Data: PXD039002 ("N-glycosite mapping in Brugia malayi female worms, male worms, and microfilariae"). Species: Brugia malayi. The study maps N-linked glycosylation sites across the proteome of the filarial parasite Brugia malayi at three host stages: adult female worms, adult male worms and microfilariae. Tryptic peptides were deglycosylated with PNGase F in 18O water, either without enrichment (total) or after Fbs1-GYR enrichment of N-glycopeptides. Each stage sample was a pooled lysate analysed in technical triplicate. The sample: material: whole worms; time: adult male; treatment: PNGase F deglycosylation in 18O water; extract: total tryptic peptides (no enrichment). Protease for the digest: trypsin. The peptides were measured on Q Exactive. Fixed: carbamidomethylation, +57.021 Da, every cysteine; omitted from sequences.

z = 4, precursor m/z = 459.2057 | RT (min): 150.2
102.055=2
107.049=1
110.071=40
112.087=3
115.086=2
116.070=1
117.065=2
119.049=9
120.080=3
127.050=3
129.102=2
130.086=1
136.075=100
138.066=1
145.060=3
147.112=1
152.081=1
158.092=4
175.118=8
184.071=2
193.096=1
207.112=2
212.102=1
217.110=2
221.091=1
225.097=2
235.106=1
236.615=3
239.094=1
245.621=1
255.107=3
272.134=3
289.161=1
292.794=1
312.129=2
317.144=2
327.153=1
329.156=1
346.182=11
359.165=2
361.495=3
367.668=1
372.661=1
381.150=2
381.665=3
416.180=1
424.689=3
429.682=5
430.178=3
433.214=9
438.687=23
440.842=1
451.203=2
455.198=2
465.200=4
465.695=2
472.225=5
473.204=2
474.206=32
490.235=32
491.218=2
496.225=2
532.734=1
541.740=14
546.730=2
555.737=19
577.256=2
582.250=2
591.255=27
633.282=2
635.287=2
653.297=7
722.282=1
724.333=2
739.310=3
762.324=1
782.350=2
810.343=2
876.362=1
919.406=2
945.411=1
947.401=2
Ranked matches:
- HSDRHENAYAYGSGNR, probability 99%
PTMs: none; Molecular formula: C75H108N28O27; Theoretical neutral mass: 1832.7939 Da; Intensity explained: 85%; Cleavages seen: 13 of 15; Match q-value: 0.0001; Residues the ladder does not order: H1-S2, D3-R4
Peak identities: 102.055: immonium E, 110.071: immonium H, 112.087: immonium R-NH3, 117.065: int(GS-CO), 127.050: int(GS-H2O), 136.075: immonium Y, 145.060: int(GS), 158.092: y1-NH3, 175.118: y1, 193.096: int(YG-CO), 207.112: int(AY-CO), 217.110: y4++, 221.091: int(YG), 225.097: b2, 235.106: int(AY), 236.615: y5-H2O++, 245.621: y5++, 272.134: y2-NH3, 289.161: y2, 292.794: b7+++, 312.129: a3, 317.144: b5++, 327.153: y6++, 329.156: y3-NH3, 346.182: y3, 359.165: int(SDR), 372.661: b6-H2O++, 381.150: int(HEN), 381.665: b6++, 429.682: b7-H2O++, 430.178: b7-NH3++, 433.214: y4, 438.687: b7++, 465.200: b8-H2O++, 465.695: b8-NH3++, 472.225: y5-H2O, 473.204: y5-NH3, 474.206: b8++, 490.235: y5, 496.225: b4, 546.730: b9-H2O++, 555.737: b9++, 582.250: b10-H2O++, 591.255: b10++, 633.282: b5, 635.287: y6-H2O, 653.297: y6, 724.333: y7, 762.324: b6, 876.362: b7, 919.406: a8, 947.401: b8